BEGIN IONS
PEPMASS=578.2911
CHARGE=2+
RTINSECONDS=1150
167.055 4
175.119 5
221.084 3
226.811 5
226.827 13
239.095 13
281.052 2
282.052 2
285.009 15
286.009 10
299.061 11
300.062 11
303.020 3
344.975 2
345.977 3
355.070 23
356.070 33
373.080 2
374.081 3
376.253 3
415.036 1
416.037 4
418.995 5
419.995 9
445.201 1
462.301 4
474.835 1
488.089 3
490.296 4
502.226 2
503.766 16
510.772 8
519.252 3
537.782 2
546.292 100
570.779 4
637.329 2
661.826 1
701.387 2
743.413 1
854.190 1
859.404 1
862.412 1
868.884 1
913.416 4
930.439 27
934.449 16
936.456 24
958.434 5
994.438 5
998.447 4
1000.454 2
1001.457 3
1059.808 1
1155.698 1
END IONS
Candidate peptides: {"[TMTpro]-ANM[Oxidation]QSER": "90%"}
PTMs: a TMTpro tag on the N-terminus and oxidation on M3 | Calculated monoisotopic mass: 1154.5675 Da | Error: +0.2 ppm | Explained intensity: 29% | Bonds covered: 4 of 6 | Order not fixed by the main ion series: Q4-E6
Peaks accounted for: 175.119 [y1], 519.252 [y4], 376.253 [b1], 490.296 [b2], 637.329 [b3], 502.226 [y4-NH3], 701.387 [b4-CH4SO], 462.301 [a2], 546.292 [precursor-CH4SO^2]

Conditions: The proteins had been digested by trypsin. Mass spectrometer used: Orbitrap Fusion Lumos.